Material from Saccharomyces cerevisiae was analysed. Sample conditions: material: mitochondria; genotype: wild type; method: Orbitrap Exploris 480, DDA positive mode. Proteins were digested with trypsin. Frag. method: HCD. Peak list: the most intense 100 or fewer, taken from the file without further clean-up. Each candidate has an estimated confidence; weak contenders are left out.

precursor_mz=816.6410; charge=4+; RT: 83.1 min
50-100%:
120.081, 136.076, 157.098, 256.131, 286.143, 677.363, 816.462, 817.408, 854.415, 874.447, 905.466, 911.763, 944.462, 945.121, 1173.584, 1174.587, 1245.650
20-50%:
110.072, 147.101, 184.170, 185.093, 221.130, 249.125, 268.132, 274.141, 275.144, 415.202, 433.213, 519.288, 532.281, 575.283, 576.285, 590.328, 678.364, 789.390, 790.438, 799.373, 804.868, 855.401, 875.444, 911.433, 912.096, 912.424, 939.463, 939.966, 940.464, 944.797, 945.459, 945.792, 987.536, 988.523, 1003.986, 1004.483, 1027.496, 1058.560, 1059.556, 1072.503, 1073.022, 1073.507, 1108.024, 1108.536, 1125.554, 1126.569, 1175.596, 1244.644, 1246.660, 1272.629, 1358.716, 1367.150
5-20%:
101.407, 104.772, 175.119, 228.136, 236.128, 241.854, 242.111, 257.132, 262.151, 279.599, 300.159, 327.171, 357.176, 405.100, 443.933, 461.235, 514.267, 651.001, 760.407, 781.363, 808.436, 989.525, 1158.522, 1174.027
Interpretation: SPTFVGDLTMAHEGIVGGAEFGYDISAGSISR with a sodium ion in place of a proton (+21.982 Da); the site is not settled
Estimated confidence: 90%
Peak assignments:
immonium H	110.072
immonium F	120.081
immonium Y	136.076
a2	157.098
y1	175.119
b2	185.093
int TF-CO	221.130
int TF	249.125
y2	262.151
b3-H2O	268.132
b3	286.143
int EGI	300.159
b4-H2O	415.202
b4	433.213
b5-H2O	514.267
y5	519.288
b5	532.281
y6	590.328
y7	677.363
y7 M+1	678.364
y8	790.438
y16++	804.868
y17++	854.415
y9	905.466
y27+++	911.433
y27+++ M+1	911.763
y27+++ M+2	912.096
y27+++ M+3	912.424
y19++	939.463
y19++ M+1	939.966
y19++ M+2	940.464
y28+++	944.462
y28+++ M+1	944.797
y20++	1003.986
y20++ M+1	1004.483
y21++	1072.503
y22++	1108.024
y11-NH3	1108.536
y11	1125.554
y12	1272.629